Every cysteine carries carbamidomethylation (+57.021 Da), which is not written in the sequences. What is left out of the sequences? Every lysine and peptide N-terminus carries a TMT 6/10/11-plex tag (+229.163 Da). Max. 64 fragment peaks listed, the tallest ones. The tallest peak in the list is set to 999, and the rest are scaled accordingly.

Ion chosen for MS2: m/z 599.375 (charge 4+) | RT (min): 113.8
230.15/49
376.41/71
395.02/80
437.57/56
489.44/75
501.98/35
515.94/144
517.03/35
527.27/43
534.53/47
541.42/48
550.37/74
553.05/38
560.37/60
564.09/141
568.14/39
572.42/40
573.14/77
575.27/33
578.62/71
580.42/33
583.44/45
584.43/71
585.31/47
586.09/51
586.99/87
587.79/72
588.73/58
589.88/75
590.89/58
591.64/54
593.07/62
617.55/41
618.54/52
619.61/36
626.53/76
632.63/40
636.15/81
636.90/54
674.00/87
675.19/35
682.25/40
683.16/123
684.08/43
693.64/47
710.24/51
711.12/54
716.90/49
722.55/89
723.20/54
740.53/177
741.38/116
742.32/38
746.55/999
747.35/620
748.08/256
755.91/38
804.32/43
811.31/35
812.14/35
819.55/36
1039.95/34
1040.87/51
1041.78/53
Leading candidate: KSNLELFKEELK (99%)
PTMs: only the fixed ones
Formula: C99[13C]16H192N20[15N]4O29
Theoretical neutral mass: 2393.4705 Da
Matched intensity: 15%
Bond coverage: 6 of 11
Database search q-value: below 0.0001
Organism: Homo sapiens
Precursor neutral mass: 2393.471 Da
Peak assignments: 515.94: b5²⁺, 683.16: y7²⁺, 674.00: b11³⁺ or y7-H2O²⁺, 636.15: b10³⁺, 395.02: b3²⁺, 626.53: y6²⁺, 489.44: y2, 376.41: y1, 618.54: y3, 572.42: b6²⁺

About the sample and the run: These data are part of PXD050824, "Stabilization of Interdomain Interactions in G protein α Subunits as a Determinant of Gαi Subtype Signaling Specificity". Sampled organism(s): Homo sapiens. Digestion enzyme: trypsin. Acquired on Orbitrap Fusion with CID. Low-resolution MS/MS; allow 0.5 m/z on fragment masses.